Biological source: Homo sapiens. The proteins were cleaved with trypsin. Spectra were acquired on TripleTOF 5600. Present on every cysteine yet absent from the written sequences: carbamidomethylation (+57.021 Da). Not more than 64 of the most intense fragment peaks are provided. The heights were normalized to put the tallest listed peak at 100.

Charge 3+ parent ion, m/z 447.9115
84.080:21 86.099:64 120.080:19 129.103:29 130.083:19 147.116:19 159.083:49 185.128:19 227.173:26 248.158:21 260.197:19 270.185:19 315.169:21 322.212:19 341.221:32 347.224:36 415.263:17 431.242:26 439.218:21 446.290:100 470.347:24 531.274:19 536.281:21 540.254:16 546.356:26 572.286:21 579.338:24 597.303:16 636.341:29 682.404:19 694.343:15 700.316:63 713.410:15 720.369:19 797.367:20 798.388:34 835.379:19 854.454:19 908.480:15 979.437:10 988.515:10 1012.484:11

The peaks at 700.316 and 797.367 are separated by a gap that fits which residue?
Gap: 97.051 | Match: proline (P) | Residue mass: 97.053

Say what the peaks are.
84.080 -> imm K-17, 86.099 -> imm L/I, 129.103 -> y_1-18, 227.173 -> b_2, 248.158 -> y_2, 341.221 -> b_3, 347.224 -> y_3, 439.218 -> b_4-17, 446.290 -> y_4, 700.316 -> b_6, 797.367 -> b_7

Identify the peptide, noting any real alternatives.
  LLNDEDPVVVTK (0.99)